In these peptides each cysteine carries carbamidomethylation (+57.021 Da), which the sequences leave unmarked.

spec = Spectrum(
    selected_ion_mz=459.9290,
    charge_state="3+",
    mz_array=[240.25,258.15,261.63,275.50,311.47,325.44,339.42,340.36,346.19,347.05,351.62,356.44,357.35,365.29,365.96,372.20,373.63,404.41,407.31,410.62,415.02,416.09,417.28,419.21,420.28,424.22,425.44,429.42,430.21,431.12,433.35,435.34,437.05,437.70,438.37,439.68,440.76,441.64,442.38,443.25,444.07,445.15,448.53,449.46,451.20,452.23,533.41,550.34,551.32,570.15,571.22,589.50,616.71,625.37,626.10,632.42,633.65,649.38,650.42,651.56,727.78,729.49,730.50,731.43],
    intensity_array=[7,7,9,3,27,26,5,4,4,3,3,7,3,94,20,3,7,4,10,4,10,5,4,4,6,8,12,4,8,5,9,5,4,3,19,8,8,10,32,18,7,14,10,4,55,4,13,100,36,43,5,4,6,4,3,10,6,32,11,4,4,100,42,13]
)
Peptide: [-17.0265]-QKPNVVPVEKEK - 99%
Elemental formula: C62H104N16O19 | Protein match: Tyrosine-protein kinase JAK1 (Jak1, P52332) | Residues the ladder does not order: Q1-K2, P3-N4, E9-K12
Labelled peaks:
| m/z | ion |
|---|---|
| 240.25 | b(2) |
| 325.44 | b(6)++ |
| 365.29 | y(6)++ |
| 415.02 | y(7)++ |
| 433.35 | b(4)-H2O |
| 451.20 | b(4) |
| 452.23 | b(4) isotope |
| 533.41 | y(4) |
| 550.34 | b(5) |
| 551.32 | b(5) isotope |
| 570.15 | y(10)++ |
| 632.42 | y(5) |
| 649.38 | b(6) |
| 650.42 | b(6) isotope |
| 729.49 | y(6) |
| 730.50 | y(6) isotope |

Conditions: Sample species: Mus musculus. The sample: strain: Neuro2A; material: cells; extract: anti-FLAG immunoprecipitate. The digest was prepared with trypsin. The mass spectrometer used for acquisition was LTQ Orbitrap. Fragments were measured at unit resolution, so match them within 0.5 m/z.